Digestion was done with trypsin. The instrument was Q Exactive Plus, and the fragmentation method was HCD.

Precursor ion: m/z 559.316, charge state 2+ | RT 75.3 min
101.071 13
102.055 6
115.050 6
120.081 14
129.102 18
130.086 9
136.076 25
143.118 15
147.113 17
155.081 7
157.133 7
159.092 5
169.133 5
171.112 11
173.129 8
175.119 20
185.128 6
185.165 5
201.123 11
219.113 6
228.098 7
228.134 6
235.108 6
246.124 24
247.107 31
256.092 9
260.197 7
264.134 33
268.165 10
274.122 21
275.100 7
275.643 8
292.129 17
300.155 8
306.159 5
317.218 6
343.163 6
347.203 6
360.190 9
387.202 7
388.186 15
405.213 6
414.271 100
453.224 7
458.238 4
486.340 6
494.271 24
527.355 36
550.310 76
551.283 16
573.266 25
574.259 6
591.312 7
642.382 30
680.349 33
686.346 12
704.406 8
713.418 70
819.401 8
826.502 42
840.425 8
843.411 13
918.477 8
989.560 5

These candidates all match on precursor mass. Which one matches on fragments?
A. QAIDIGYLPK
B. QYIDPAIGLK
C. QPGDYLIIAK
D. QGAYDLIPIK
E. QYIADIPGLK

Answer E: QYIADIPGLK.

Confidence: very high, 99%
Fragment matches: 414.271 = y(4), 550.310 = precursor-H2O(2+), 713.418 = y(7), 826.502 = y(8), 527.355 = y(5), 264.134 = a(2), 642.382 = y(6), 136.076 = Y immonium, 573.266 = b(5)-H2O, 129.102 = y(1)-H2O, 292.129 = b(2), 147.113 = y(1), 388.186 = b(3)-NH3, 143.118 = int GL-CO, 101.071 = a(1), 686.346 = b(6)-H2O, 171.112 = int GL, 268.165 = int IPG, 130.086 = y(1)-NH3, 840.425 = b(8)-H2O, 300.155 = int IAD, 157.133 = int IA-CO, 155.081 = int PG, 387.202 = b(3)-H2O, 275.100 = b(2)-NH3, 260.197 = y(2), 317.218 = y(3), 185.128 = int IA, 405.213 = b(3), 989.560 = y(9), 458.238 = b(4)-H2O